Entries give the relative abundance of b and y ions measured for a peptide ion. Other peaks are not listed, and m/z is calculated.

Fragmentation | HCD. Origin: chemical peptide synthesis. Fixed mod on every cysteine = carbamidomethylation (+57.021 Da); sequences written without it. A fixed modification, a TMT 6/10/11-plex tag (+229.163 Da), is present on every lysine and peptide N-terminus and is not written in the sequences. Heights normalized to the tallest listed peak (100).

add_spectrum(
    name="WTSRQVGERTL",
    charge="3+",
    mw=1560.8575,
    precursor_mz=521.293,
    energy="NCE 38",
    data=[(802.442, 39, "y7"), (760.430, 13, "b4"), (674.383, 58, "y6"), (604.329, 24, "b3"), (587.314, 75, "b8²⁺"), (575.315, 100, "y5"), (573.815, 35, "y10²⁺"), (523.291, 24, "y9²⁺"), (522.793, 25, "b7²⁺"), (518.293, 24, "y4"), (517.297, 62, "b2"), (494.282, 10, "b6²⁺"), (479.775, 6, "y8²⁺"), (444.748, 14, "b5²⁺"), (416.250, 41, "b1"), (389.251, 30, "y3"), (380.719, 71, "b4²⁺"), (337.695, 6, "y6²⁺"), (233.150, 15, "y2"), (132.102, 35, "y1")]
)

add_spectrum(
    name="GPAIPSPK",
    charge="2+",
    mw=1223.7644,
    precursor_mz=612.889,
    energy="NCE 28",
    data=[(938.587, 10, "y7"), (770.497, 5, "y5"), (752.450, 9, "b6"), (657.413, 100, "y4"), (568.366, 85, "b4"), (560.361, 4, "y3"), (473.328, 25, "y2"), (469.797, 3, "y7²⁺"), (455.282, 16, "b3"), (384.244, 1, "b2"), (376.276, 2, "y1"), (287.192, 15, "b1")]
)

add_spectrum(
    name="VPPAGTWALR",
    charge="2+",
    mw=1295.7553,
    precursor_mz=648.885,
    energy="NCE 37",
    data=[(1009.567, 3, "b8"), (968.531, 100, "y9"), (938.530, 2, "b7"), (871.478, 18, "y8"), (774.426, 7, "y7"), (752.450, 6, "b6"), (703.389, 5, "y6"), (651.403, 7, "b5"), (646.367, 1, "y5"), (594.381, 1, "b4"), (545.319, 2, "y4"), (523.344, 8, "b3"), (484.769, 13, "y9²⁺"), (436.243, 7, "y8²⁺"), (426.291, 1, "b2"), (359.240, 1, "y3"), (329.239, 34, "b1"), (175.119, 9, "y1")]
)